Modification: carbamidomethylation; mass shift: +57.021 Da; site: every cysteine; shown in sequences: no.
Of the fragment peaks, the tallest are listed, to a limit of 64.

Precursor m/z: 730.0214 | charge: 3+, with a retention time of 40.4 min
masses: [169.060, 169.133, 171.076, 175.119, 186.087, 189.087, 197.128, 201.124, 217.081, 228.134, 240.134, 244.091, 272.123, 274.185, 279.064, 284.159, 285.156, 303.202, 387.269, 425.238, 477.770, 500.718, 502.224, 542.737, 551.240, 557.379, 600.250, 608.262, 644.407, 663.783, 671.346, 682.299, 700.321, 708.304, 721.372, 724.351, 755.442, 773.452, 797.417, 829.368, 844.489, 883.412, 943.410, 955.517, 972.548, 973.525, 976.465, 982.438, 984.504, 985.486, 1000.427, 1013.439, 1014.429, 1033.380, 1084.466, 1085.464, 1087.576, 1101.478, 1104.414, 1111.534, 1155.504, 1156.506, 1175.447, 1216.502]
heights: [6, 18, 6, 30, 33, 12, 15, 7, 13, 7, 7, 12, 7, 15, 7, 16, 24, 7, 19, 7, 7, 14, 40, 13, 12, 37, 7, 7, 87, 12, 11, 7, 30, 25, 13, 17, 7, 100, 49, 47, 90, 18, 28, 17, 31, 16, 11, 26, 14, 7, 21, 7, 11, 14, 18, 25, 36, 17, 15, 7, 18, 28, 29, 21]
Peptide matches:
1. TRDEPTENGTDQAESGLLVR	very high, 99%
Mods: none | Chemical formula: C88H146N28O37 | Calculated monoisotopic mass: 2187.0404 Da | Precursor error: +0.9 ppm | Matched intensity: 65% | Neutral mass: 2187.042 Da
Peak labels: 175.119 y1, 274.185 y2, 387.269 y3, 557.379 y5, 644.407 y6, 773.452 y7, 844.489 y8, 972.548 y9, 1087.576 y10, 502.224 b4, 700.321 b6, 829.368 b7, 943.410 b8, 1000.427 b9, 500.718 b9 2+, 1101.478 b10, 551.240 b10 2+, 1216.502 b11, 708.304 b13 2+, 755.442 y7-H2O, 955.517 y9-NH3, 477.770 y9-H2O 2+, 671.346 y13-H2O 2+, 982.438 b9-H2O, 1084.466 b10-NH3, 542.737 b10-NH3 2+, 600.250 b11-NH3 2+, 663.783 b12-H2O 2+, 724.351 parent-NH3 3+, 189.087 int. TD-CO, 217.081 int. TD, 244.091 int. EN

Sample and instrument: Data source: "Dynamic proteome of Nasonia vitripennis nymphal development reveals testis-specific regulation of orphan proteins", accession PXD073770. Biological source: Nasonia vitripennis. The proteins were cleaved with trypsin. MS/MS acquired on Q Exactive HF.